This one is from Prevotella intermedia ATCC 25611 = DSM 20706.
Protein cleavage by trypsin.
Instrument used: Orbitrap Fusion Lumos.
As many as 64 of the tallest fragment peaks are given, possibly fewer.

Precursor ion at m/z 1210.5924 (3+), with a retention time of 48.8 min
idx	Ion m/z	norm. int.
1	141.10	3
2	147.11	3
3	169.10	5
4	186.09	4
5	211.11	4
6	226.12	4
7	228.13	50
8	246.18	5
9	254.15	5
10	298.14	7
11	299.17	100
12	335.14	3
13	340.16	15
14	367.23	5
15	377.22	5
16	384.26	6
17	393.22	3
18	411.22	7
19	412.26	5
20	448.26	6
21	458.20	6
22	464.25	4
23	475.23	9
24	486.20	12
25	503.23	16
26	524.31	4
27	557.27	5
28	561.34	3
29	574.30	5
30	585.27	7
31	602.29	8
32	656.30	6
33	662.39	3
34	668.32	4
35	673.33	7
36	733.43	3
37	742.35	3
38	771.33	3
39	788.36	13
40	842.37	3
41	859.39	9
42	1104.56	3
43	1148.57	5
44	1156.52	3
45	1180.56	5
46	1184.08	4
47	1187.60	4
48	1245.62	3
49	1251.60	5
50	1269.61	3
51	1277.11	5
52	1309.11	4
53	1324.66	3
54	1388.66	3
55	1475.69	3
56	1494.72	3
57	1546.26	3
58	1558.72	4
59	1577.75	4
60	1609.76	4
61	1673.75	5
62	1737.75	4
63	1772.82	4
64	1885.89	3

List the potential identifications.
INALPAGNYVADAPAEIIVDM[Oxidation]SHM[Oxidation]QNEATLAMVK
Certainty: very high

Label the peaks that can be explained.
147.11 y1 +K
246.18 y2 +V
377.22 y3 +M
448.26 y4 +A
561.34 y5 +L
662.39 y6 +T
733.43 y7 +A
1104.56 y10 +QNE
1251.60 y11 +M[Oxidation]
1388.66 y12 +H
1475.69 y13 +S
1737.75 y15 +DM[Oxidation]
1180.56 y21++
1309.11 y24++ +ADA
1609.76 y30++
228.13 b2 +IN
299.17 b3 +A
412.26 b4 +L
1187.60 y11-CH4SO
1324.66 y12-CH4SO
1558.72 y14-CH4SO
1673.75 y15-CH4SO
1772.82 y16-CH4SO
1148.57 y21-CH4SO++
1277.11 y24-CH4SO++
211.11 b2-NH3
384.26 a4
141.10 internal PA-CO
169.10 internal PA
186.09 internal NA
226.12 internal PAG
298.14 internal PAE
335.14 internal GNY
340.16 internal PAGN
411.22 internal PAEI
503.23 internal PAGNY
524.31 internal PAEII
602.29 internal PAGNYV

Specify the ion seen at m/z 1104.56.
At m/z 1104.56 the ion is y10, which denotes the last 10 residues (QNEATLAMVK), charge 1+.

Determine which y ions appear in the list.
y1, y2, y3, y4, y5, y6, y7, y10, y11, y12, y13, y15, y21, y24 and y30.

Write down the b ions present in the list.
b2, b3 and b4.